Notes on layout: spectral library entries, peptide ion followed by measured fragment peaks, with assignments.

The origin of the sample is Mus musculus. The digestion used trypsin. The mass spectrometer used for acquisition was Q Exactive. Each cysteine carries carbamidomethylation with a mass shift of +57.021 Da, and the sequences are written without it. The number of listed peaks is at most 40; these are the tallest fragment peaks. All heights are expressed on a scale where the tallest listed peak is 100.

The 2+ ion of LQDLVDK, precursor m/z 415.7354
101.072	8	immonium Q
120.081	8	?
129.103	43	y1-H2O+
130.087	35	y1-NH3+
131.118	67	?
147.113	53	y1+
175.119	5	?
181.061	5	?
185.165	5	?
197.129	6	?
201.124	51	internal-DL-CO
208.097	16	?
209.092	4	?
215.103	4	internal-VD
225.123	13	b2-NH3+
226.083	11	?
226.118	11	?
227.066	7	?
229.119	35	internal-DL
242.150	12	b2+
244.093	27	internal-QD
244.129	10	y2-H2O+
245.113	11	y2-NH3+
262.140	100	y2+
312.155	4	?
328.187	6	internal-DLV
339.167	9	b3-H2O+
340.151	12	b3-NH3+
343.197	4	y3-H2O+
350.187	7	y6-H2O++
357.177	33	b3+
361.208	31	y3+
411.224	5	?
438.234	7	?
474.293	12	y4+
553.261	8	?
589.319	19	y5+
699.365	5	y6-H2O+
700.350	16	y6-NH3+
717.377	6	y6+
Probability correct: 99%